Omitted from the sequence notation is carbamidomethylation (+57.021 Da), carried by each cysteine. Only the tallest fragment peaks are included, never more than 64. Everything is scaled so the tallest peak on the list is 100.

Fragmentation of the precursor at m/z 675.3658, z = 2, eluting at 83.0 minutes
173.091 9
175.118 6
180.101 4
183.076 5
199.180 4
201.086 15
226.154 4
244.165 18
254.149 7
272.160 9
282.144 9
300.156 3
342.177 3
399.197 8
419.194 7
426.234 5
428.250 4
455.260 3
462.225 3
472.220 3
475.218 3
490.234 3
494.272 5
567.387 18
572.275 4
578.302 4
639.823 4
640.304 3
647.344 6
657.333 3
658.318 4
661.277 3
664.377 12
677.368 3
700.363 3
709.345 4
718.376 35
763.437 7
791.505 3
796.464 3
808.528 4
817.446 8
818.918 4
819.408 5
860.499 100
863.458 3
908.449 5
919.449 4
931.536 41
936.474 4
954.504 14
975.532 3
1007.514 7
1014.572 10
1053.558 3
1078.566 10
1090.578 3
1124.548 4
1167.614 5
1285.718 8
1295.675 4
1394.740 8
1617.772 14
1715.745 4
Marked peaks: 175.12: y1 +R | 494.27: y4 +ATF | 664.38: y6 +GL | 763.44: y7 +V | 860.50: y8 +P | 931.54: y9 +A | 1078.57: y10 +M(ox) | 272.16: b3 +TGL | 419.19: b4 +M(ox) | 490.23: b5 +A | 647.34: y6-NH3 | 1014.57: y10-CH4SO | 254.15: b3-H2O | 426.23: b5-CH4SO | 472.22: b5-H2O | 244.17: a3 | 173.09: internal AT
Top candidate: TGLM(ox)APVGLATFR
Est. probability: 99%
PTMs: oxidation on M4
Monoisotopic mass: 1348.7173 Da
Share of listed intensity explained: 49%
Cleavages seen: 7 of 12
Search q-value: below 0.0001
Residues whose order the peaks leave open: T1-L3, G8-L9, A10-F12
Likely interfering peptide: EAVAQMVQNVHVPEFTPK (3+, m/z 675.35): 201.09: b2 | 300.16: b3 | 718.38: y6 | 817.45: y7 | 954.50: y8 | 1167.61: y10 | 1295.68: y11 | 1394.74: y12

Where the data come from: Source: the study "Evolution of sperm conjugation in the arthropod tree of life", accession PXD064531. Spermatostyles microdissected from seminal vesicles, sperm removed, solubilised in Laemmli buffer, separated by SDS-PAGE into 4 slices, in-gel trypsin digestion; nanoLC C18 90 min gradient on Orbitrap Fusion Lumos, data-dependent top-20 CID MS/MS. Digestion was done with trypsin. Instrument for these spectra: Orbitrap Fusion Lumos.